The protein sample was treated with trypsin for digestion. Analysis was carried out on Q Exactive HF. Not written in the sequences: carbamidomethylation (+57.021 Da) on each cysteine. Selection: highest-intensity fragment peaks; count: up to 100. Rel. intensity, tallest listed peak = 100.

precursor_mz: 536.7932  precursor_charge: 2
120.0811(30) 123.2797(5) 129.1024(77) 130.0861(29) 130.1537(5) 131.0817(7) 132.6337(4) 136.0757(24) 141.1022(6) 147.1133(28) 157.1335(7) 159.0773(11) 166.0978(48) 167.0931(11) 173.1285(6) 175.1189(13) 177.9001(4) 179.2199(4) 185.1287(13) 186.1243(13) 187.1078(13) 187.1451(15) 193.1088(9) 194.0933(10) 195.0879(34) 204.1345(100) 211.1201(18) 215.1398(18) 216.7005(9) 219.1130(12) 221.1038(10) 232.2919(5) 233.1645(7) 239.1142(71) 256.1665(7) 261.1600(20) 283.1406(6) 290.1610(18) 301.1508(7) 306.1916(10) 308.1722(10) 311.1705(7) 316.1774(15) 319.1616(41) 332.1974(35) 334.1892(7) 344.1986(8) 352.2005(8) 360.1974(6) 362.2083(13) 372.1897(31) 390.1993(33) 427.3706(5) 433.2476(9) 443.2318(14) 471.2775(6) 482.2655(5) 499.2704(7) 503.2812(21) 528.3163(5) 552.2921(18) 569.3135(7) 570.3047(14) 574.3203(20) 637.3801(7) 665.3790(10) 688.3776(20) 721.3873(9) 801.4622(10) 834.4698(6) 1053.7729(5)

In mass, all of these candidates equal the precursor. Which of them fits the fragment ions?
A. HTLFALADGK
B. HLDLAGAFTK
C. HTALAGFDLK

Candidate A. b and y ions with a match: 12 for A, 1 for B and 4 for C.

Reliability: near certain
Labelled peaks:
ion	m/z
y1	147.1133
y2	204.1345
y3	319.1616
y4	390.1993
y5	503.2812
y6	574.3203
y7	721.3873
y8	834.4698
b2	239.1142
b3	352.2005
b4	499.2704
b5	570.3047
y1-H2O	129.1024
y1-NH3	130.0861
y2-H2O	186.1243
y2-NH3	187.1078
y3-H2O	301.1508
y4-H2O	372.1897
b2-H2O	221.1038
b3-H2O	334.1892
b5-H2O	552.2921
b6-H2O	665.3790
a2	211.1201
AL-CO internal	157.1335
AL internal	185.1287
TL-CO internal	187.1451
TL internal	215.1398
FA internal	219.1130
LF-CO internal	233.1645
ALA internal	256.1665
LF internal	261.1600
LFA internal	332.1974
TLF-H2O internal	344.1986
TLF internal	362.2083
TLFA internal	433.2476
imm. F	120.0811